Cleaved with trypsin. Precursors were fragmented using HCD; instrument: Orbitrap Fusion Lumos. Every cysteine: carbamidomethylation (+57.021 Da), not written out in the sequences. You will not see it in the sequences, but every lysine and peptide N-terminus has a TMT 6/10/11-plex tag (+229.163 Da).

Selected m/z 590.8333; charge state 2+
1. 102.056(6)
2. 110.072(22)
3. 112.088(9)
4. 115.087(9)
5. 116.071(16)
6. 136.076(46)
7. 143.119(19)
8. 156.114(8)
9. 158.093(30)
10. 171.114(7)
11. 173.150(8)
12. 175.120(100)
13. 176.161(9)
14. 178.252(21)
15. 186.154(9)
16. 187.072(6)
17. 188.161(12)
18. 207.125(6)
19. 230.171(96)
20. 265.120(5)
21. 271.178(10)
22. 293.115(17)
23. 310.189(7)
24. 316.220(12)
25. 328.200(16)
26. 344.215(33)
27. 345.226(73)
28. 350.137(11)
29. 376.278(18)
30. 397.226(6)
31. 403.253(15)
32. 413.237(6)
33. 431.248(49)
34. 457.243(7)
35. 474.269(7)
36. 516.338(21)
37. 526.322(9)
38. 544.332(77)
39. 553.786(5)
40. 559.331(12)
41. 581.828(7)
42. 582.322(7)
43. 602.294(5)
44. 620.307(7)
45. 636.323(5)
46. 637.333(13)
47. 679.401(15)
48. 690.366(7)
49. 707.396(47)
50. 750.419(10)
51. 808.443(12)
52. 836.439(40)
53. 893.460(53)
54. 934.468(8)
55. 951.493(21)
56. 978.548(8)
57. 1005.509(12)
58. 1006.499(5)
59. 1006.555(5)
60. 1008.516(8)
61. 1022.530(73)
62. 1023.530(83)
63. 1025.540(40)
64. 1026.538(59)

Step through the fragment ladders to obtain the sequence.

The neutral mass is 1179.652 Da for the 2+ precursor at m/z 590.8333.

y ladder from the C-terminus, baseline water + proton = 19.018:
y1 175.120: +156.102 = R
y3 345.226: +170.106 = a gap, perhaps A + V, or G + L/I
y4 474.269: +129.043 = E
y5 637.333: +163.064 = Y
y6 750.419: +113.086 = L/I
Delta (MH+ - last y): 430.24 = a gap, perhaps N + S, after taking off the terminal +229.16

Reading from the N-terminal end, the b series starts at a proton (1.007):
b1 344.215: +343.208 = N with the terminal +229.16
b2 431.248: +87.033 = S
b3 544.332: +113.084 = L/I
b4 707.396: +163.064 = Y
b5 836.439: +129.043 = E
b6 893.460: +57.021 = G
b7 1006.555: +113.095 = L/I
Delta mass, final b ion to full peptide (MH+ minus water): 156.09 = R

NSLYEGLR, calculated mass 1179.645 Da, is the peptide that was matched. Note that the steps do not separate L from I.

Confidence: 0.99
What each peak is: 102.056 (E immonium) | 112.088 (R-NH3 immonium) | 136.076 (Y immonium) | 143.119 (internal GL-CO) | 158.093 (y(1)-NH3) | 171.114 (internal GL) | 175.120 (y(1)) | 187.072 (internal EG) | 230.171 (whole tag) | 265.120 (internal YE-CO) | 271.178 (y(2)-NH3) | 293.115 (internal YE) | 316.220 (a(1)) | 328.200 (y(3)-NH3) | 344.215 (b(1)) | 345.226 (y(3)) | 350.137 (internal YEG) | 403.253 (a(2)) | 413.237 (b(2)-H2O) | 431.248 (b(2)) | 457.243 (y(4)-NH3) | 474.269 (y(4)) | 516.338 (a(3)) | 526.322 (b(3)-H2O) | 544.332 (b(3)) | 581.828 (precursor-H2O 2+) | 582.322 (precursor-NH3 2+) | 620.307 (y(5)-NH3) | 637.333 (y(5)) | 679.401 (a(4)) | 690.366 (b(4)-NH3) | 707.396 (b(4)) | 750.419 (y(6)) | 808.443 (a(5)) | 836.439 (b(5)) | 893.460 (b(6)) | 978.548 (a(7)) | 1006.555 (b(7))